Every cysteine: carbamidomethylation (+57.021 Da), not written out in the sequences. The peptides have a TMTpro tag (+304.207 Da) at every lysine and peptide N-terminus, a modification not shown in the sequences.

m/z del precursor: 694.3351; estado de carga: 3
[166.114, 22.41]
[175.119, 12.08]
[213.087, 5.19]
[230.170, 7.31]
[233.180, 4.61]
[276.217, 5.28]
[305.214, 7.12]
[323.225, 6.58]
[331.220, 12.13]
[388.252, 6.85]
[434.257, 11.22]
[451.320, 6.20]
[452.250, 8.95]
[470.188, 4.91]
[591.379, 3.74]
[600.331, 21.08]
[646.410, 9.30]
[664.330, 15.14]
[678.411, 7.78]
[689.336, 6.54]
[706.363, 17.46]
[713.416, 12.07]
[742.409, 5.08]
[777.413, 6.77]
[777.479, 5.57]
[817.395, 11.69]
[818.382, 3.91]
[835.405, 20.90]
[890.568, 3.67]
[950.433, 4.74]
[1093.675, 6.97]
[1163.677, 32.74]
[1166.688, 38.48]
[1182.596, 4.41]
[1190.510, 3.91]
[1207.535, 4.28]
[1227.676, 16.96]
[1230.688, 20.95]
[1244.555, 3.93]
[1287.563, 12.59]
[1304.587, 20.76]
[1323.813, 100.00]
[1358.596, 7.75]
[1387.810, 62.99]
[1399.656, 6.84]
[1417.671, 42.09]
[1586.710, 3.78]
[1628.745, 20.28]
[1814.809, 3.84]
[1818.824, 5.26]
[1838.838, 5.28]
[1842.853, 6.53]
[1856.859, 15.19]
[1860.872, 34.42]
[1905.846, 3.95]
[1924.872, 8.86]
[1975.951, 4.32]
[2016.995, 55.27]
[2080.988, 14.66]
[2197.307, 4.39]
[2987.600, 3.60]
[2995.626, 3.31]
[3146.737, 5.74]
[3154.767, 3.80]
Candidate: M(+15.99)PDLPGAEDEPYDRR (confidence 0.99)
PTMs: oxidation on M1
Molecular formula: C82[13C]7H138N22[15N]2O31S
Theoretical neutral mass: 2079.9856 Da
Explained intensity: 34%
Backbone bonds with an ion: 9 of 14
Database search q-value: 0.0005
Precursor neutral mass: 2079.983 Da
Residues whose order the peaks leave open: P2-D3, G6-E8, P11-D13
Peak labels: 175.119 is y1; 331.220 is y2; 166.114 is y2 2+; 706.363 is y5; 835.405 is y6; 950.433 is y7; 1207.535 is y10; 1304.587 is y11; 1417.671 is y12; 452.250 is b1; 664.330 is b3; 777.413 is b4; 689.336 is y5-NH3; 817.395 is y6-H2O; 818.382 is y6-NH3; 1190.510 is y10-NH3; 1287.563 is y11-NH3; 1399.656 is y12-H2O; 600.331 is b3-CH4SO; 713.416 is b4-CH4SO; 1182.596 is b9-CH4SO; 2080.988 is precursor; 470.188 is internal-PGAED; 305.214 is whole tag

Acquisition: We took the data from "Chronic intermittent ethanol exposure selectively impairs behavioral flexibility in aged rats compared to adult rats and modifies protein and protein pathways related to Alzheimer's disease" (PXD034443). In terms of species, the sample is from Rattus norvegicus. Conditions of this sample: material: hippocampus; time: aged (70 weeks old at start); tmt mix: ethanol gavage and water gavage rats; fraction: 6. Digest: trypsin. The measurements were made on Q Exactive HF.